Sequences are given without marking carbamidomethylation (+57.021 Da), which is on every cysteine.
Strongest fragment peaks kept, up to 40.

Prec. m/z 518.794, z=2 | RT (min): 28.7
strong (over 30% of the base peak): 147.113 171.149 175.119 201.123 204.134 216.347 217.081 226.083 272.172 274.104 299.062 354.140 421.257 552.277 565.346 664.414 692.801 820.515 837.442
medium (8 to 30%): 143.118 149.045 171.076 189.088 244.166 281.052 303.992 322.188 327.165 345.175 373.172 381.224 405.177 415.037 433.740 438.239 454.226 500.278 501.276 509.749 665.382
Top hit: TDGVVAIHPK, 99%
Modifications: none
Calculated mass: 1035.5713 Da
Share of listed intensity explained: 36%
Protein: ATP-dependent DNA/RNA helicase DHX36 (DHX36, Q05B79)
Location: 865-874
Protein's organism: Bos taurus
Neutral mass: 1035.573 Da
Residues the ladder does not order: T1-D2, A6-I7
Ion assignments: 147.113 [y1], 189.088 [a2], 217.081 [b2], 244.166 [y2], 274.104 [b3], 322.188 [internal-AIH], 345.175 [a4], 373.172 [b4], 381.224 [y3], 421.257 [internal-VAIH], 454.226 [b5-H2O], 565.346 [y5], 664.414 [y6]

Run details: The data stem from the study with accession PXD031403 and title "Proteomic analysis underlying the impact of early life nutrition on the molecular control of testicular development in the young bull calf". The biological source of the sample is Bos taurus. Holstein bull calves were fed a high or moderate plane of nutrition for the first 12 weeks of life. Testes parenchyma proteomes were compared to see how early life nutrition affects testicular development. Sample details: material: testes parenchyma. enzyme=trypsin. Instrument: Q Exactive (fragmentation by HCD).